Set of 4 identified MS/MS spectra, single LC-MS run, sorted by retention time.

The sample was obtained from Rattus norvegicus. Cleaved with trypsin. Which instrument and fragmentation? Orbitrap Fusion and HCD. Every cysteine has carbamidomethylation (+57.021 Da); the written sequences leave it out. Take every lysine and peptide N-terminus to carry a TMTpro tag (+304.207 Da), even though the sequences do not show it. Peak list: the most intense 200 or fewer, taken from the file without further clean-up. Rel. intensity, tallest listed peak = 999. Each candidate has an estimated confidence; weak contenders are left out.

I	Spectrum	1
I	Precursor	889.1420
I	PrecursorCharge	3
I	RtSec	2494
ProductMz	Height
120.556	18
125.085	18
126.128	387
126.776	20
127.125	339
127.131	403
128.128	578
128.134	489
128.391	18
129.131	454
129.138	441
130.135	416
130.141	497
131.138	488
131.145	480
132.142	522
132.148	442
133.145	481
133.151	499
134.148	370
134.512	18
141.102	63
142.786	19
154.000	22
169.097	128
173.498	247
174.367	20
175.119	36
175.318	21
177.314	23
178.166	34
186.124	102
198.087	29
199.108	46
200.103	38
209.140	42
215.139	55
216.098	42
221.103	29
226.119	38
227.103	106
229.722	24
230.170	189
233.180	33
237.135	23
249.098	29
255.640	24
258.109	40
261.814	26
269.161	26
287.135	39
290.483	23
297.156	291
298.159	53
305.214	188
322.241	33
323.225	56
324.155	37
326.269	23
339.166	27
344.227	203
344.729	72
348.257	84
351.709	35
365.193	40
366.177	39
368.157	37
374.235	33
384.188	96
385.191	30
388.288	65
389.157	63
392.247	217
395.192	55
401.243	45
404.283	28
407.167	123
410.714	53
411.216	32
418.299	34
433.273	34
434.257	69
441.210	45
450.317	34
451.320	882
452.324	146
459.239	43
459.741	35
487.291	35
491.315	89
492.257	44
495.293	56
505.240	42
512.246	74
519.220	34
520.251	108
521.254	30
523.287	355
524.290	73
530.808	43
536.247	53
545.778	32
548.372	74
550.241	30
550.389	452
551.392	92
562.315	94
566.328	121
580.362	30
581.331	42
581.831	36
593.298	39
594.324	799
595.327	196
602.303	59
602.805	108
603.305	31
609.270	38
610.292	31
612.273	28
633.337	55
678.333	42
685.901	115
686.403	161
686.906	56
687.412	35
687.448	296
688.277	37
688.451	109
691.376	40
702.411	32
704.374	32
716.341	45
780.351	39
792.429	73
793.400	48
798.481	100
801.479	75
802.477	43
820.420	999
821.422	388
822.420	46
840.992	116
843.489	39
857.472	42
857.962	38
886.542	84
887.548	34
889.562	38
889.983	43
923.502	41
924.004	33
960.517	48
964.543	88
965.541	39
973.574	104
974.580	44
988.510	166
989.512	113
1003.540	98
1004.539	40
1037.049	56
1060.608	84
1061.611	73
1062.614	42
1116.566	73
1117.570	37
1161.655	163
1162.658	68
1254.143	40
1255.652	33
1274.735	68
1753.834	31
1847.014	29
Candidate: SMAPEPAQSSTITSSAQHVK 99%
Mods: only the fixed ones | Bonds covered: 15 of 19 | Source protein: Similar to CG31653-PA, isoform CRA_a (Bltp3b, A6IFS5) | Organism: Rattus norvegicus
Identified fragments: b5 (820.420); y1 (451.320); b3 (594.324); reporter ion (128.128); reporter ion (132.142); reporter ion (133.151); reporter ion (130.141); reporter ion (128.134); reporter ion (131.138); reporter ion (133.145); reporter ion (131.145); reporter ion (129.131); y2 (550.389); reporter ion (132.148); reporter ion (129.138); reporter ion (130.135); reporter ion (127.131); b5 M+1 (821.422); reporter ion (126.128); reporter ion (134.148); b2 (523.287); reporter ion (127.125); y3 (687.448); PAQ internal (297.156); b1 (392.247); y3^2 (344.227); b3 M+1 (595.327); intact tag (305.214); b7 (988.510); y8 (1161.655); y1 M+1 (452.324); AP internal (169.097); a3 (566.328); b7 M+1 (989.512); y3 M+1 (688.451); PE internal (227.103); y6 (973.574); y4-NH3 (798.481); PAQS internal (384.188); y2 M+1 (551.392); y7 (1060.608); y5 (886.542); a5 (792.429); y7 M+1 (1061.611); b2 M+1 (524.290); b8 (1116.566); y3^2 M+1 (344.729); y9 (1274.735); y8 M+1 (1162.658); AP-CO internal (141.102); a2 (495.293); APEP internal (395.192); TI internal (215.139); PAQ internal M+1 (298.159); a7 (960.517); b5 M+2 (822.420); PE-CO internal (199.108); y6 M+1 (974.580); y7^2 (530.808); QS internal (216.098); HV-CO internal (209.140); y7 M+2 (1062.614); y8^2 (581.331); y15^2 (923.502); b4 (691.376); QHV internal (365.193); AQS internal (287.135); AQ internal (200.103); PEP internal (324.155); b8 M+1 (1117.570); y8^2 M+1 (581.831); y6^2 (487.291); y5 M+1 (887.548); y15^2 M+1 (924.004); PAQS internal M+1 (385.191); QS-H2O internal (198.087); HV internal (237.135)

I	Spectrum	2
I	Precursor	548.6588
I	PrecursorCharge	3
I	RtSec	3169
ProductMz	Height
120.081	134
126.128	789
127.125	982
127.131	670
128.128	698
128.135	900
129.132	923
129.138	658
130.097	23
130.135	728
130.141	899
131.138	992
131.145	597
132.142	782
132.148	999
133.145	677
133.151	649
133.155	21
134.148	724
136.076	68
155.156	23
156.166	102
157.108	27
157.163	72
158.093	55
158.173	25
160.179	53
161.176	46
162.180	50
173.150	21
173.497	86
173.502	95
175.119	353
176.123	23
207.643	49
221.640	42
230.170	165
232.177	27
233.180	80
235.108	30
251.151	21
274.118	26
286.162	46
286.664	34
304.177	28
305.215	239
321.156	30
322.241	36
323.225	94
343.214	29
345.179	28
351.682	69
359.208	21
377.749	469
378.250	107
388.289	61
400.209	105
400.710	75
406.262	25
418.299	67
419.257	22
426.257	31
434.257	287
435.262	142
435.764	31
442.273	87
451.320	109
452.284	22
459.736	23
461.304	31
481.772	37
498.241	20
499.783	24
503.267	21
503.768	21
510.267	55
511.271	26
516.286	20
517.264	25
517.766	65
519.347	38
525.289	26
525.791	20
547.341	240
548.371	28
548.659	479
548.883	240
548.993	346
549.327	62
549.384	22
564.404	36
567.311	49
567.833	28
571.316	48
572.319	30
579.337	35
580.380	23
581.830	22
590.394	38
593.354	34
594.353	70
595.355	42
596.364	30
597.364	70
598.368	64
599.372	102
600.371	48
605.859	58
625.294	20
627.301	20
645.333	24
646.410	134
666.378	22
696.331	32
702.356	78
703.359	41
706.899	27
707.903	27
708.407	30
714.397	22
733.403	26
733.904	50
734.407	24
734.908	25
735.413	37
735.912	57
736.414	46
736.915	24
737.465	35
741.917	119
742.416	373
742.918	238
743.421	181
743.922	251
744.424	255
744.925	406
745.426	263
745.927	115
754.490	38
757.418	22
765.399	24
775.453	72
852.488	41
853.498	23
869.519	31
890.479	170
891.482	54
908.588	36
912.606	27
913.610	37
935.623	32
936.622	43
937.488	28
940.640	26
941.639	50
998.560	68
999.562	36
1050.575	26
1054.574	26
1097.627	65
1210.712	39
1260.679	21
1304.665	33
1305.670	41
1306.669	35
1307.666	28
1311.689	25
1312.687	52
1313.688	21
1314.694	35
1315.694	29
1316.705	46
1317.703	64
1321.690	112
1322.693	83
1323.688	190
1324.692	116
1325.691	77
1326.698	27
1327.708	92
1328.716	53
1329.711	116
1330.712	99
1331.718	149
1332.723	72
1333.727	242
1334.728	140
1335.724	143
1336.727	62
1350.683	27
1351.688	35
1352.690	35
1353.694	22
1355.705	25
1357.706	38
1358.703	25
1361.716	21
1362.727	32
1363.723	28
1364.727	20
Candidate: EIVEDFKR 99%
Mods: only the fixed ones | Bonds covered: 6 of 7
Identified fragments: reporter ion (132.148); reporter ion (131.138); reporter ion (127.125); reporter ion (129.132); reporter ion (128.135); reporter ion (130.141); reporter ion (126.128); reporter ion (132.142); reporter ion (130.135); reporter ion (134.148); reporter ion (128.128); reporter ion (133.145); reporter ion (127.131); reporter ion (129.138); reporter ion (133.151); reporter ion (131.145); parent^3 (548.659); y3^2 (377.749); y1 (175.119); parent^3 M+1 (548.993); b1 (434.257); intact tag (305.215); b5 (890.479); b1 M+1 (435.262); imm(F) (120.081); b3 (646.410); y3^2 M+1 (378.250); b4 (775.453); y5 (998.560); y6 (1097.627); parent^3 M+2 (549.327); y7^2 (605.859); y1-NH3 (158.093); b5 M+1 (891.482); y4-NH3 (852.488); y7 (1210.712); a2 (519.347); y2-NH3 (590.394); y3 (754.490); y5 M+1 (999.562); y3-NH3 (737.465); y4-H2O^2 (426.257); y4 (869.519); y1-H2O (157.108); a1 (406.262); y5^2 (499.783); y4-NH3 M+1 (853.498); y1 M+1 (176.123); reporter ion (133.155)

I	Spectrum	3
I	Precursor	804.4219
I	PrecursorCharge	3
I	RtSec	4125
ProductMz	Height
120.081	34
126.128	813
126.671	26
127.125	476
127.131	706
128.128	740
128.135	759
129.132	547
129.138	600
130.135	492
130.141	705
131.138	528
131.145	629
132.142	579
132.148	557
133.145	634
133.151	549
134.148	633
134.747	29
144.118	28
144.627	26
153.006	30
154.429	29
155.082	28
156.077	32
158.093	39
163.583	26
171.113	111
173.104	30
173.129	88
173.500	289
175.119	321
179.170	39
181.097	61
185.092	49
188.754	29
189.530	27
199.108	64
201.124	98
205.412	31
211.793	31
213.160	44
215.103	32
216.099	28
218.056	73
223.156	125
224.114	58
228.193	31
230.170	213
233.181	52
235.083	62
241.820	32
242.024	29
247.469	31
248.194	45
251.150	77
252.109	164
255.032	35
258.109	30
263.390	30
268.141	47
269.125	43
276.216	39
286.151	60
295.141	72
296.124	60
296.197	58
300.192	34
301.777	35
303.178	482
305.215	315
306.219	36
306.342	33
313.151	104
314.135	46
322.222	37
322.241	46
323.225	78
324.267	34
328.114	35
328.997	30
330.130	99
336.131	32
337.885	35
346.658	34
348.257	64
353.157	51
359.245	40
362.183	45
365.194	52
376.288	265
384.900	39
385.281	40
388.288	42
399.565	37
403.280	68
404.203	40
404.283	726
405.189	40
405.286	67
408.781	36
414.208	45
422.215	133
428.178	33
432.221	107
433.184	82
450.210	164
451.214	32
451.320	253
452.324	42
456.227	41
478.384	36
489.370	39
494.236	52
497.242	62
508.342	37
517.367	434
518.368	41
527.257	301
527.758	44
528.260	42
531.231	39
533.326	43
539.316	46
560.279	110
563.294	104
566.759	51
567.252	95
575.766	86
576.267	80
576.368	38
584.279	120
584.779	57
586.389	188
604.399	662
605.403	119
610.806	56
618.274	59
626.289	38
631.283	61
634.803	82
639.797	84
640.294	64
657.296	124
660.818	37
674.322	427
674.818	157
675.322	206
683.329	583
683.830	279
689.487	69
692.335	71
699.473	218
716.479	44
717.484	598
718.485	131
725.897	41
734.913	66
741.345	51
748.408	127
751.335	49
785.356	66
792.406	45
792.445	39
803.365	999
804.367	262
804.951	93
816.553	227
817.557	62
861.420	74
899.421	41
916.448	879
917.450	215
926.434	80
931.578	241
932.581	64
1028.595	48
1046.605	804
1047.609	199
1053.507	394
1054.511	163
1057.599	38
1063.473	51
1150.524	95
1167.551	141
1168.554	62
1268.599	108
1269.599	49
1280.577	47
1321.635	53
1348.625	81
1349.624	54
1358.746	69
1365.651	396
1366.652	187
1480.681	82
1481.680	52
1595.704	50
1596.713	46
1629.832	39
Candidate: VLSLVDDPTNHIENQEQR 99%
Mods: only the fixed ones | Bonds covered: 16 of 17 | Source protein: Large ribosomal subunit protein mL37 (Mrpl37, Q6AXT0) | Organism: Rattus norvegicus
Identified fragments: y7 (916.448); reporter ion (126.128); b7 (1046.605); reporter ion (128.135); reporter ion (128.128); b1 (404.283); reporter ion (127.131); reporter ion (130.141); b3 (604.399); reporter ion (133.145); reporter ion (134.148); reporter ion (131.145); reporter ion (129.138); b4 (717.484); y11^2 (683.329); reporter ion (132.142); reporter ion (132.148); reporter ion (133.151); reporter ion (129.132); reporter ion (131.138); reporter ion (130.135); y2 (303.178); reporter ion (127.125); b2 (517.367); y5 (674.322); y11 (1365.651); y8 (1053.507); y1 (175.119); intact tag (305.215); y8^2 (527.257); y11^2 M+1 (683.830); a1 (376.288); b6 (931.578); b5 (816.553); b4-H2O (699.473); y7 M+1 (917.450); y5 M+1 (675.322); b7 M+1 (1047.609); b3-H2O (586.389); y11 M+1 (1366.652); NH internal (252.109); y7-NH3^2 (450.210); y8 M+1 (1054.511); y9 (1167.551); b4 M+1 (718.485); b11^2 (748.408); HI-CO internal (223.156); y5-NH3 (657.296); y9^2 (584.279); b3 M+1 (605.403); PT-CO internal (171.113); y4 (560.279); y10 (1268.599); y3 (432.221); PTNHI internal (563.294); PTN internal (313.151); VDD internal (330.130); LS internal (201.124); y9-NH3 (1150.524); LS-CO internal (173.129); y9-NH3^2 (575.766); y12 (1480.681); y10^2 (634.803); y11-NH3 (1348.625); y9-NH3^2 M+1 (576.267); HI internal (251.150); PTN-H2O internal (295.141); PTNHIE internal (692.335); b10 (1358.746); a4 (689.487); b1 M+1 (405.286); y6-H2O (785.356); PT internal (199.108); b6 M+1 (932.581); y9 M+1 (1168.554); b5 M+1 (817.557); PT-H2O internal (181.097); DPT-H2O internal (296.124); y2-NH3 (286.151); NH-CO internal (224.114); y9^2 M+1 (584.779); y11-NH3 M+1 (1349.624); NHIE internal (494.236); NHI internal (365.194); y12 M+1 (1481.680); TNH internal (353.157); y13 (1595.704); y10 M+1 (1269.599); b7-H2O (1028.595); DPT internal (314.135); y13 M+1 (1596.713); y3-H2O (414.208); LV internal (213.160); y8^2 M+1 (527.758); y8^2 M+2 (528.260); b2 M+1 (518.368); y7-NH3 (899.421); a2 (489.370); y1-NH3 (158.093); y10-NH3^2 (626.289); intact tag M+1 (306.219); DDP internal (328.114); SLV internal (300.192); DPTN internal (428.178); VD internal (215.103); QE internal (258.109); TN internal (216.099)

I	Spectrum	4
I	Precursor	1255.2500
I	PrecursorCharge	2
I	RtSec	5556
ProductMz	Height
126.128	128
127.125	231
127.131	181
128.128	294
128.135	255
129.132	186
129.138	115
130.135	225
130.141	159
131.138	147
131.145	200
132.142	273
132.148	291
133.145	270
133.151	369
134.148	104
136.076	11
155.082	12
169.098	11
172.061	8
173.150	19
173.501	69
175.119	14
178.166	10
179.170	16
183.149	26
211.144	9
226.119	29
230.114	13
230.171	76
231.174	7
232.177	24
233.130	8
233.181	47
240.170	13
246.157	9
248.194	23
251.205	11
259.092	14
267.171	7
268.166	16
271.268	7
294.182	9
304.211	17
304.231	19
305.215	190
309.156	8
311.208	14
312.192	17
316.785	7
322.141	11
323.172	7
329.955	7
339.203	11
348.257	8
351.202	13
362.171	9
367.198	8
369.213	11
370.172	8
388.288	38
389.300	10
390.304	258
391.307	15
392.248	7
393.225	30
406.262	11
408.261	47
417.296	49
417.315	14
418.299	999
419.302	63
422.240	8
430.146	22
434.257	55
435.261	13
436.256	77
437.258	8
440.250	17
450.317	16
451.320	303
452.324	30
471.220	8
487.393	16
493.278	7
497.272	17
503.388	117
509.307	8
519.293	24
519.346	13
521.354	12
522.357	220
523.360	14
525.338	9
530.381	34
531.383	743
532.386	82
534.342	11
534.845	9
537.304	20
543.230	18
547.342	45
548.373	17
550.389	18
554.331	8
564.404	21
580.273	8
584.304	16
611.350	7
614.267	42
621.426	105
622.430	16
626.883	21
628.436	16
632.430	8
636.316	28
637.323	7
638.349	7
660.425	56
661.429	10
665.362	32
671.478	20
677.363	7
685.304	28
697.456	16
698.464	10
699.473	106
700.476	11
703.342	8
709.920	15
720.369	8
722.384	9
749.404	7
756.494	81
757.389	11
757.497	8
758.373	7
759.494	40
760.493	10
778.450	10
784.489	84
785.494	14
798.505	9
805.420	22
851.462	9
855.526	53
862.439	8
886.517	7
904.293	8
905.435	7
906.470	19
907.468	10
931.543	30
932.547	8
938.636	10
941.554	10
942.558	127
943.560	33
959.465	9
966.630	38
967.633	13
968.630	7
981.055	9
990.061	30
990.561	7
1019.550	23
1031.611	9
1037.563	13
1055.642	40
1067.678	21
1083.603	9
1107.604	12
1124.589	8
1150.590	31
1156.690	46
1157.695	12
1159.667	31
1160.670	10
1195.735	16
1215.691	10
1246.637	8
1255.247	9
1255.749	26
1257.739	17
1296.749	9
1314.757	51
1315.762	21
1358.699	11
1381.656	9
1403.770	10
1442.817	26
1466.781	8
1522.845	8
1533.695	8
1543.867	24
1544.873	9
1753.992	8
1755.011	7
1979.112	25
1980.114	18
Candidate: LIPAGPITQGTTISAYVAK 99%
Mods: only the fixed ones | Bonds covered: 17 of 18 | Source protein: cAMP and cAMP-inhibited cGMP 3',5'-cyclic phosphodiesterase 10A (Pde10a, Q9QYJ6) | Organism: Rattus norvegicus
Identified fragments: b1 (418.299); b2 (531.383); reporter ion (133.151); y1 (451.320); reporter ion (128.128); reporter ion (132.148); reporter ion (132.142); reporter ion (133.145); a1 (390.304); reporter ion (128.135); reporter ion (127.125); reporter ion (130.135); y2 (522.357); reporter ion (131.145); intact tag (305.215); reporter ion (129.132); reporter ion (127.131); reporter ion (130.141); reporter ion (131.138); reporter ion (126.128); y6 (942.558); a2 (503.388); reporter ion (129.138); b4 (699.473); y3 (621.426); reporter ion (134.148); y4 (784.489); b2 M+1 (532.386); b5 (756.494); PAGPI internal (436.256); b1 M+1 (419.302); y5 (855.526); y10 (1314.757); y8 (1156.690); y7 (1055.642); b7 (966.630); y6 M+1 (943.560); y17^2 (990.061); y1 M+1 (452.324); PAG internal (226.119); IP-CO internal (183.149); parent^2 M+1 (1255.749); y11 (1442.817); y17 (1979.112); y12 (1543.867); b8 (1067.678); y10 M+1 (1315.762); PAGPIT internal (537.304); a4 (671.478); y17 M+1 (1980.114); y9 (1257.739); PITQ internal (440.250); PITQG internal (497.272); PIT internal (312.192); GPI internal (268.166); b3 (628.436); y3 M+1 (622.430); b9 (1195.735); a1 M+1 (391.307); y2 M+1 (523.360); y4 M+1 (785.494); TQ internal (230.114); b7 M+1 (967.633); y8 M+1 (1157.695); GP internal (155.082); PA internal (169.098); IPAG internal (339.203); b4 M+1 (700.476); SAY internal (322.141); imm(Y) (136.076); GPIT internal (369.213); a7 (938.636); parent^2 (1255.247); PIT-H2O internal (294.182); y10-H2O (1296.749); y17-H2O^2 (981.055); y12 M+1 (1544.873); IP internal (211.144); y14 (1753.992); b5 M+1 (757.497); PAGPI internal M+1 (437.258); y17^2 M+1 (990.561); b7 M+2 (968.630); PAGP internal (323.172)